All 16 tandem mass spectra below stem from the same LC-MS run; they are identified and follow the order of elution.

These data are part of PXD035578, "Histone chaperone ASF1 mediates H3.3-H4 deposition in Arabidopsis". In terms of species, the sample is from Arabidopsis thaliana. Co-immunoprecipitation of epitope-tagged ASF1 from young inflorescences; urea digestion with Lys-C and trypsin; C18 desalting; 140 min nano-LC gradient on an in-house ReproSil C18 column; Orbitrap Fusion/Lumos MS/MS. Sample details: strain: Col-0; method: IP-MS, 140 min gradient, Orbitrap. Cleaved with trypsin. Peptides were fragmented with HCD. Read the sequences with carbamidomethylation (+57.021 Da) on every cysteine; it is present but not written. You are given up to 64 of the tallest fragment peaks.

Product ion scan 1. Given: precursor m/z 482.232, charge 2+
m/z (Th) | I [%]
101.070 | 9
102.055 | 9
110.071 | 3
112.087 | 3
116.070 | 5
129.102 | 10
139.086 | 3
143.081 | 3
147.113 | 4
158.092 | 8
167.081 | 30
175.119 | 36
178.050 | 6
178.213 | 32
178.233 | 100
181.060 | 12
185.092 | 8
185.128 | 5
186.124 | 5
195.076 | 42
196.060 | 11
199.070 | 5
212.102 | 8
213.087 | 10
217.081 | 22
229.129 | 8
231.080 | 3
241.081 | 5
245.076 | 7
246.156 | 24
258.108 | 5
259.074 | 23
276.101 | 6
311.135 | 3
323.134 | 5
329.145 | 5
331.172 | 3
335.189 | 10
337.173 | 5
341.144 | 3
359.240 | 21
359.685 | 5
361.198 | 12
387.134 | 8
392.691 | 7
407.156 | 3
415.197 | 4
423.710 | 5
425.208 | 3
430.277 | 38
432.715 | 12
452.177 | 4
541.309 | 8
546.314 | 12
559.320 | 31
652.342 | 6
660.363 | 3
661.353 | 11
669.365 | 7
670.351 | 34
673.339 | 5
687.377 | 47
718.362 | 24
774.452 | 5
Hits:
- EM[Oxidation]QEALAR, high, 99%
Mods: oxidation on M2
Calculated monoisotopic mass: 962.4491 Da
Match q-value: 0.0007
Matched peaks:
687.377: y6
430.277: y4
175.119: y1
670.351: y6-NH3
559.320: y5
246.156: y2
259.074: b2-H2O
359.240: y3
213.087: b2-CH4SO
335.189: y6-H2O++
102.055: a1
101.070: imm(Q)
541.309: y5-H2O
387.134: b3-H2O
229.129: y2-NH3
158.092: y1-NH3
669.365: y6-H2O
329.145: int(QEA)
311.135: int(QEA-H2O)
112.087: imm(R-NH3)
341.144: b3-CH4SO

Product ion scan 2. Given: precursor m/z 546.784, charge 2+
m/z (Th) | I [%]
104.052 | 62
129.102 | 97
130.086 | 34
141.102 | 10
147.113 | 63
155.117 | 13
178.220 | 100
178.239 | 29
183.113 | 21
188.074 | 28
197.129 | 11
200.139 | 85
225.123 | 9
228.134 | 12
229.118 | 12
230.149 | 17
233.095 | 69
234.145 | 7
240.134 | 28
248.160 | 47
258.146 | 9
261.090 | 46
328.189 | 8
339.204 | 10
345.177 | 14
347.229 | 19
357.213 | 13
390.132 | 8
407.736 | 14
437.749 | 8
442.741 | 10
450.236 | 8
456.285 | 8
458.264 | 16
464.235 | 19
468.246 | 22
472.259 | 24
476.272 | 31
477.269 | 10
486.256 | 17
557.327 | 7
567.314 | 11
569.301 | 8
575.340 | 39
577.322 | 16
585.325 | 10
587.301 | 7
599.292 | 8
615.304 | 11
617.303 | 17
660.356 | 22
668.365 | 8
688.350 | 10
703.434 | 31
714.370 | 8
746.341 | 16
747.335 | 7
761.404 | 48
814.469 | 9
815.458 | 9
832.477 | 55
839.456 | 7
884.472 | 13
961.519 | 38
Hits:
- MEEKVEVTK, high, 99%
Mods: none
Calculated monoisotopic mass: 1091.5533 Da
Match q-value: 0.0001
Matched peaks:
129.102: y1-H2O
233.095: a2
147.113: y1
104.052: imm(M)
832.477: y7
248.160: y2
261.090: b2
575.340: y5
961.519: y8
130.086: y1-NH3
476.272: y4
703.434: y6
240.134: int(EK-H2O)
472.259: y8-H2O++
347.229: y3
486.256: int(EEKV)
230.149: y2-H2O
458.264: y4-H2O
746.341: b6
407.736: y7-H2O++
357.213: int(EKV)
229.118: int(VE)
339.204: int(EKV-H2O)
258.146: int(EK)
814.469: y7-H2O
815.458: y7-NH3
390.132: b3
456.285: int(KVEV)
328.189: int(VEV)
557.327: y5-H2O

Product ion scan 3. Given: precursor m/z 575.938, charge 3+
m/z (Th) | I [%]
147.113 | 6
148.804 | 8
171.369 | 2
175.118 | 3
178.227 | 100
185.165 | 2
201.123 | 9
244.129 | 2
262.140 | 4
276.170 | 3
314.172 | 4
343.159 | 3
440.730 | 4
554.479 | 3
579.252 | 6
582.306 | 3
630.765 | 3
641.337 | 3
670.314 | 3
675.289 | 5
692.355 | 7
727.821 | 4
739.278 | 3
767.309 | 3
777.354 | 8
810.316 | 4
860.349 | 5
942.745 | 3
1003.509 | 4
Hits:
- ATVDEQSDRPSMHPR, fairly high, 90%
Mods: none
Calculated monoisotopic mass: 1724.7900 Da
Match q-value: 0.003
Matched peaks:
777.354: y13++
440.730: y7++
727.821: b13++
670.314: y11++
175.118: y1

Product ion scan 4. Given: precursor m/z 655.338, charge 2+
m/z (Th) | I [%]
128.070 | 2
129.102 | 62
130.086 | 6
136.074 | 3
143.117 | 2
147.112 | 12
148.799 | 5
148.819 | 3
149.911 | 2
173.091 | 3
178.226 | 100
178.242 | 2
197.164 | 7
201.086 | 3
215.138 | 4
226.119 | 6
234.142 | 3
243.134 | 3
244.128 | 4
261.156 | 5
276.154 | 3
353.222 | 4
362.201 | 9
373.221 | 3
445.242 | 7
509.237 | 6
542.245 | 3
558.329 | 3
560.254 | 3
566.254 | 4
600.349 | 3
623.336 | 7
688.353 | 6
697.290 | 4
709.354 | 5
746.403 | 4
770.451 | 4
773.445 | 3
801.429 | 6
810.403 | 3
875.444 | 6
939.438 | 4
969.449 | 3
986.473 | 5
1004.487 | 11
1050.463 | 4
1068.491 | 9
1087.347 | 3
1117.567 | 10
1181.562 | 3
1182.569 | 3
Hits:
- KLEETSIM[Oxidation]TNK, high, 99%
Mods: oxidation on M8
Calculated monoisotopic mass: 1308.6595 Da
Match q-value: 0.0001
Matched peaks:
129.102: y1-H2O
147.112: y1
1004.487: y9-CH4SO
1117.567: y10-CH4SO
362.201: y3
1068.491: y9
445.242: y4-CH4SO
623.336: precursor-CH4SO++
130.086: y1-NH3
801.429: b7
688.353: b6
509.237: y4
875.444: y8-CH4SO
261.156: y2
709.354: y6
939.438: y8
244.128: y2-NH3
746.403: y7-CH4SO
1050.463: y9-H2O
353.222: b3-H2O
1182.569: y10 iso1
810.403: y7
1181.562: y10

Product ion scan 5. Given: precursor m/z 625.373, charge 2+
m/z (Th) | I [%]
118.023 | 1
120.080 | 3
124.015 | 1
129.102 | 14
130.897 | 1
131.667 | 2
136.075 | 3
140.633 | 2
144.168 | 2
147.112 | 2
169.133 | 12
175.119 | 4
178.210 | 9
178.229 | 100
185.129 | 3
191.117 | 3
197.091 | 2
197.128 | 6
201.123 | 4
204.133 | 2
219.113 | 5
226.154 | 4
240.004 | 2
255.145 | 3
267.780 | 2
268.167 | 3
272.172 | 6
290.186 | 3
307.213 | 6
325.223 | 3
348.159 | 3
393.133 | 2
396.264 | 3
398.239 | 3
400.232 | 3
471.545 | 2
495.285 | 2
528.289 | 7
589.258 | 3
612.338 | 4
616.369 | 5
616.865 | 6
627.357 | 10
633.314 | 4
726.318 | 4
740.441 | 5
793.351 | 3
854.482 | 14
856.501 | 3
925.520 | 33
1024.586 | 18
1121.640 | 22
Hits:
- KPVANLVQQPR, high, 99%
Mods: none
Calculated monoisotopic mass: 1248.7303 Da
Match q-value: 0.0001
Matched peaks:
925.520: y8
1121.640: y10
1024.586: y9
854.482: y7
169.133: int(PV-CO)
627.357: y5
528.289: y4
197.128: int(PV)
307.213: b3-H2O
272.172: y2
616.865: precursor-NH3++
740.441: y6
616.369: precursor-H2O++
175.119: y1
226.154: b2
255.145: y2-NH3
400.232: y3
325.223: b3
396.264: b4
268.167: int(PVA)
398.239: int(VANL)

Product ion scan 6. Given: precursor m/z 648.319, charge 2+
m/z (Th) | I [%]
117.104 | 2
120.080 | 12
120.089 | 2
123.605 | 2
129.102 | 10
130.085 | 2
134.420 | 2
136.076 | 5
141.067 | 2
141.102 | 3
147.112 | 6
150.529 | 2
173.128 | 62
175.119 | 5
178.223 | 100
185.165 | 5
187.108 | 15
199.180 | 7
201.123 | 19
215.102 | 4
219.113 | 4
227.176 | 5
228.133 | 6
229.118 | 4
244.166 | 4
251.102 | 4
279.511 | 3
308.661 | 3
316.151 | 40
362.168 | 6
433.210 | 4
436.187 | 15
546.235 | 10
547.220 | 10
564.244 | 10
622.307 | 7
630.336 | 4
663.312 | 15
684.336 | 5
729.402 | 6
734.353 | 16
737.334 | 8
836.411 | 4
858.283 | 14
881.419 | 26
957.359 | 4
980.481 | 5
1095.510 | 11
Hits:
- SIDVFAVQCEK, high, 99%
Mods: only the fixed ones
Calculated monoisotopic mass: 1294.6227 Da
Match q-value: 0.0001
Matched peaks:
173.128: a2
316.151: b3
881.419: y7
201.123: b2
734.353: y6
436.187: y3
187.108: int(DV-CO)
663.312: y5
120.080: imm(F)
1095.510: y9
547.220: y4-NH3
129.102: y1-H2O
564.244: y4
546.235: y4-H2O
147.112: y1
362.168: int(DVF)
228.133: int(VQ)
980.481: y8
229.118: int(ID)
219.113: int(FA)
433.210: int(DVFA)
215.102: int(DV)
130.085: y1-NH3

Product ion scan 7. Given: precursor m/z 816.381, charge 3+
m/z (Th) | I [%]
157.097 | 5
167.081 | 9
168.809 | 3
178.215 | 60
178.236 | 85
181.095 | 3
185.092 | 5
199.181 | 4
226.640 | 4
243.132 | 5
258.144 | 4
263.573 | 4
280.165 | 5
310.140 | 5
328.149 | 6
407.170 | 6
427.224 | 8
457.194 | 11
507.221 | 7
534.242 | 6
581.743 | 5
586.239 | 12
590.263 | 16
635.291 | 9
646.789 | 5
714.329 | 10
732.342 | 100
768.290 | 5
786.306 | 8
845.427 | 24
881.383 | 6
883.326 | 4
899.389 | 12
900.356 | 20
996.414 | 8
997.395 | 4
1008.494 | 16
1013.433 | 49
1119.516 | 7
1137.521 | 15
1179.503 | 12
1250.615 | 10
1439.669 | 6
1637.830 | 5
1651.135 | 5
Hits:
- LPGHDESYNPSLEYIPTEEEK, fairly high, 90%
Mods: none
Calculated monoisotopic mass: 2446.1176 Da
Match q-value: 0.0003
Matched peaks:
732.342: y6
1013.433: b9
845.427: y7
1008.494: y8
590.263: b11-H2O++
1137.521: y9
586.239: int(PTEEE)
1179.503: b11-H2O
899.389: b8
457.194: int(PTEE)
1250.615: y10
714.329: y6-H2O
635.291: y5
167.081: int(PS-H2O)
996.414: b9-NH3
507.221: b9++
1119.516: y9-H2O
328.149: int(PTE)
534.242: y4
881.383: b8-H2O
407.170: int(PGHD)
185.092: int(PS)
310.140: int(PTE-H2O)
243.132: int(LE)
157.097: int(PS-CO)
258.144: y2-H2O

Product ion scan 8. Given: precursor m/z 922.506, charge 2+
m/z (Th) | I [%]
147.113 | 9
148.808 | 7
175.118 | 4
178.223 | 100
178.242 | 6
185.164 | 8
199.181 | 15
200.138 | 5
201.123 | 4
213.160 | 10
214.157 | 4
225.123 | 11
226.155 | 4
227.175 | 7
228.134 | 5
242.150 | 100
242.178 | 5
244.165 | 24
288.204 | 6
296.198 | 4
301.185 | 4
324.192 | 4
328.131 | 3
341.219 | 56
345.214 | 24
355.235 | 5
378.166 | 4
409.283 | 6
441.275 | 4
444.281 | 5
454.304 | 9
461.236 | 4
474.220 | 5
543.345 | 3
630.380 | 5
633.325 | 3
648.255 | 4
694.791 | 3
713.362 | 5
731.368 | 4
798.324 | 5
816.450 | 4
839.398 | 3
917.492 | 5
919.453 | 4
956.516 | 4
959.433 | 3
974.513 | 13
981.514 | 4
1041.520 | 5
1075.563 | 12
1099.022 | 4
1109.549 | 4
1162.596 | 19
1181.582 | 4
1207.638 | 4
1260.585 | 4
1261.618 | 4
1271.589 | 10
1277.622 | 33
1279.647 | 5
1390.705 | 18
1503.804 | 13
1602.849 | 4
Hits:
- LQVLLDSTGTGESVVTPK, high, 99%
Mods: none
Calculated monoisotopic mass: 1842.9939 Da
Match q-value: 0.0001
Matched peaks:
242.150: b2
341.219: b3
1277.622: y13
244.165: y2
345.214: y3
1162.596: y12
1390.705: y14
199.181: int(LL-CO)
1503.804: y15
974.513: y10
1075.563: y11
225.123: b2-NH3
213.160: int(VL)
147.113: y1
454.304: b4
185.164: int(VL-CO)
227.175: int(LL)
917.492: y9
444.281: y4
200.138: int(QV-CO)
630.380: y6
228.134: int(QV)
324.192: b3-NH3
226.155: y2-H2O
201.123: int(VT)
816.450: y8
1602.849: y16
1260.585: y13-NH3
214.157: a2
956.516: y10-H2O
543.345: y5

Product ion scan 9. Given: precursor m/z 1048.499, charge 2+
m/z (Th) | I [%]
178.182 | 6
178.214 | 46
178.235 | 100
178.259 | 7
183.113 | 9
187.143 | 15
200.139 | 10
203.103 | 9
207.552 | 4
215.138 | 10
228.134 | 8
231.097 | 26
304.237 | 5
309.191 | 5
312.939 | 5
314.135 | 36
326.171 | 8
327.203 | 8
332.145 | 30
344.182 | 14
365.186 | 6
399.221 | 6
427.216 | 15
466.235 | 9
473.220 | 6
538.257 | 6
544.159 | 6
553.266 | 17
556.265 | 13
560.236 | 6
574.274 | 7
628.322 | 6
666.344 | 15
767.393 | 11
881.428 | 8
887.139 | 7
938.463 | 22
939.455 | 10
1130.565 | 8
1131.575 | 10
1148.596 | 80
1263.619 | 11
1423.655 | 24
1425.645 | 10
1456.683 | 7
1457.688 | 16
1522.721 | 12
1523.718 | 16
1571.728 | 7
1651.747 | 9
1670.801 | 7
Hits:
- TETIEVCDPLGNTLSTSMK, high, 99%
Mods: only the fixed ones
Calculated monoisotopic mass: 2094.9813 Da
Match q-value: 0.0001
Matched peaks:
1148.596: y11
314.135: b3-H2O
332.145: b3
231.097: b2
1423.655: y13
938.463: y9
553.266: y5
1523.718: y14 iso1
666.344: y6
187.143: int(TI-CO)
427.216: b4-H2O
344.182: int(ETI)
556.265: b5-H2O
1522.721: y14
767.393: y7
1263.619: y12
215.138: int(TI)
1131.575: y11-NH3
466.235: y4
203.103: a2
1651.747: y15
326.171: int(DPL)
1130.565: y11-H2O
881.428: y8
574.274: b5
365.186: y3

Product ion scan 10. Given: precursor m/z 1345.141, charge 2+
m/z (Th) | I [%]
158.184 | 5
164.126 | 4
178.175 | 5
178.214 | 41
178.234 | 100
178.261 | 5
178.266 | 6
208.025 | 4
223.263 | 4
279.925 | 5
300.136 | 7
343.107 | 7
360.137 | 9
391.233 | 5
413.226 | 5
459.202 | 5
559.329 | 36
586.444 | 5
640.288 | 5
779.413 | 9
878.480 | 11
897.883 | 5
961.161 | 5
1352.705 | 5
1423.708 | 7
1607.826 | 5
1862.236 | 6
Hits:
- QACVYTTEEAIASCQVVGYPAMIK, fairly high, 90%
Mods: only the fixed ones
Calculated monoisotopic mass: 2688.2597 Da
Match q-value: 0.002
Matched peaks:
559.329: y5
878.480: y8
779.413: y7
360.137: b3
1423.708: y13
343.107: b3-NH3
300.136: int(PAM)
1607.826: y15
459.202: b4
391.233: y3

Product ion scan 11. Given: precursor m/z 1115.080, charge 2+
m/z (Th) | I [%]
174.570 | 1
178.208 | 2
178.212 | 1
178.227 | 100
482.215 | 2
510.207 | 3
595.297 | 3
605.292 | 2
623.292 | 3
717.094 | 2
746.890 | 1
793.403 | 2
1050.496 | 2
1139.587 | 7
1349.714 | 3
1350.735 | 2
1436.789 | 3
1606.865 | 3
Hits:
- AWDHLGLSPIPTSFSSLSSVK, fairly high, 90%
Mods: none
Calculated monoisotopic mass: 2228.1477 Da
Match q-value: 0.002
Matched peaks:
1139.587: y11
623.292: b5
1436.789: y14
1349.714: y13
595.297: a5
1606.865: y16
510.207: b4
793.403: b7
482.215: a4
605.292: b5-H2O

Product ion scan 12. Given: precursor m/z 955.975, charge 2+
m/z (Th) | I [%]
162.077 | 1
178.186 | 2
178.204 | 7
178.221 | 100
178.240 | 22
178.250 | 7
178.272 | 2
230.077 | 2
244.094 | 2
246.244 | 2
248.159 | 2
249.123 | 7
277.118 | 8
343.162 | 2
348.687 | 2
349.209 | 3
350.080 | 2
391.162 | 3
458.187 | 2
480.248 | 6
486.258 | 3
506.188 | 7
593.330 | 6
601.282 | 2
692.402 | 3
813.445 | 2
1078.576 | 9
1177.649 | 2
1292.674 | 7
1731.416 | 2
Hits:
- FENDIDVGTEVVLMTTK, high, 99%
Mods: none
Calculated monoisotopic mass: 1909.9343 Da
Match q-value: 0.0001
Matched peaks:
1078.576: y10
277.118: b2
506.188: b4
1292.674: y12
249.123: a2
480.248: y4
593.330: y5
349.209: y3
391.162: b3
692.402: y6
343.162: int(NDI)
458.187: int(NDID)
1177.649: y11
248.159: y2

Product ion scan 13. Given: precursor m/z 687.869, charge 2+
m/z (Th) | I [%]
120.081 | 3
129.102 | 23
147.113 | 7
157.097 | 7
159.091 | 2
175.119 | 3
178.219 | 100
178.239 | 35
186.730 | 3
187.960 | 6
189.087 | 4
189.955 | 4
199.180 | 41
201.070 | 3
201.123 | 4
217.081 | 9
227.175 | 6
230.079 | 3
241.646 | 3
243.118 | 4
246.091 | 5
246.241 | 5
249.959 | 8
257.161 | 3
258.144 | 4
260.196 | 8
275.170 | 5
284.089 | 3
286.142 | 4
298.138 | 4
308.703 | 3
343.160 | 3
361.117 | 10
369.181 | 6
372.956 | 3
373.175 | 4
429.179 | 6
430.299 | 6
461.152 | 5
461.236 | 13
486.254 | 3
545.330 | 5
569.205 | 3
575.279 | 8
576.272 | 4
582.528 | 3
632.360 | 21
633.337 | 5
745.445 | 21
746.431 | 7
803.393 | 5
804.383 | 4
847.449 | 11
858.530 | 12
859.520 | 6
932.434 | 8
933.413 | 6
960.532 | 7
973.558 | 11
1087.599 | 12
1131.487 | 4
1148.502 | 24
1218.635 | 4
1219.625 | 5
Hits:
- GVMNDLLSDGLLK, high, 99%
Mods: none
Calculated monoisotopic mass: 1373.7225 Da
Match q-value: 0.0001
Matched peaks:
129.102: a2
632.360: y6
745.445: y7
1087.599: y10
858.530: y8
973.558: y9
361.117: int(MND)
260.196: y2
147.113: y1
157.097: b2
430.299: y4
545.330: y5
286.142: int(DGL)
1218.635: y11
343.160: int(NDL)

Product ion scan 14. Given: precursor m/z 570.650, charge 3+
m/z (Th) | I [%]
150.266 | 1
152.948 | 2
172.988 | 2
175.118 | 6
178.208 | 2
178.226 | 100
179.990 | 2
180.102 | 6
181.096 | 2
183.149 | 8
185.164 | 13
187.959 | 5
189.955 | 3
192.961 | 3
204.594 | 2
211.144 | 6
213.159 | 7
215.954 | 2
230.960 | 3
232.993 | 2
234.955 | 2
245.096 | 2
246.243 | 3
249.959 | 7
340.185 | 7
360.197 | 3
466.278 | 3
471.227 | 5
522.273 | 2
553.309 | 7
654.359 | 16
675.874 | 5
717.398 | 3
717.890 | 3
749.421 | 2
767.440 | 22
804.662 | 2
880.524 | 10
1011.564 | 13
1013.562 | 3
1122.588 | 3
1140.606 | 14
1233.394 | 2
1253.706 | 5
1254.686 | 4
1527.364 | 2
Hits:
- VIM[Oxidation]PLEMILTSYKR, high, 99%
Mods: oxidation on M3
Calculated monoisotopic mass: 1708.9256 Da
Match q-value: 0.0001
Matched peaks:
767.440: y6
654.359: y5
1140.606: y9
185.164: a2
1011.564: y8
880.524: y7
553.309: y4
340.185: int(PLE)
213.159: b2
175.118: y1
675.874: y11++
471.227: int(PLEM)
466.278: y3
1122.588: y9-H2O
360.197: b3
749.421: y6-H2O

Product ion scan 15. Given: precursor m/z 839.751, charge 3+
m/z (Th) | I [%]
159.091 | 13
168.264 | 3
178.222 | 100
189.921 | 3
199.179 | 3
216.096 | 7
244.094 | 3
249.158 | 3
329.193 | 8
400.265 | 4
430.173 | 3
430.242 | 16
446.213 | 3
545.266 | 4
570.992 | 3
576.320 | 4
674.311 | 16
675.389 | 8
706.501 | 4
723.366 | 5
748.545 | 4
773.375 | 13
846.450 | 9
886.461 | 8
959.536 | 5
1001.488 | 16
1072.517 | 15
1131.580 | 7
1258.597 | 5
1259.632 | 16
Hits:
- KGYNIVGNIGDQWADLVEDTPGR, high, 99%
Mods: none
Calculated monoisotopic mass: 2516.2296 Da
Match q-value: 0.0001
Matched peaks:
674.311: y6
1001.488: y9
430.242: y4
1259.632: b12
1072.517: y10
773.375: y7
159.091: imm(W)
846.450: b8
886.461: y8
675.389: b6
329.193: y3
1131.580: b11
216.096: int(DQ-CO)
1258.597: y11
959.536: b9
723.366: b13++
576.320: b5
545.266: y5
244.094: int(DQ)
430.173: int(DQW)

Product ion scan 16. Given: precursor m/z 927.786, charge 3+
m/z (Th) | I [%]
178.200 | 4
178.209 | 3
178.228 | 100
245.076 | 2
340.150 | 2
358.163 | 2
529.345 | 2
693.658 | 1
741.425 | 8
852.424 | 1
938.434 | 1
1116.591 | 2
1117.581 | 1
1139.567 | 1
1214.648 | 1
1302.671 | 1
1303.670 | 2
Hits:
- EDIM[Oxidation]PEILDGHNVADFIDPDILQR, fairly high, 90%
Mods: oxidation on M4
Calculated monoisotopic mass: 2780.3327 Da
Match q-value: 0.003
Matched peaks:
741.425: y6
529.345: y4
1116.591: y9
340.150: b3-H2O
1303.670: y11 iso1
358.163: b3
245.076: b2
1302.671: y11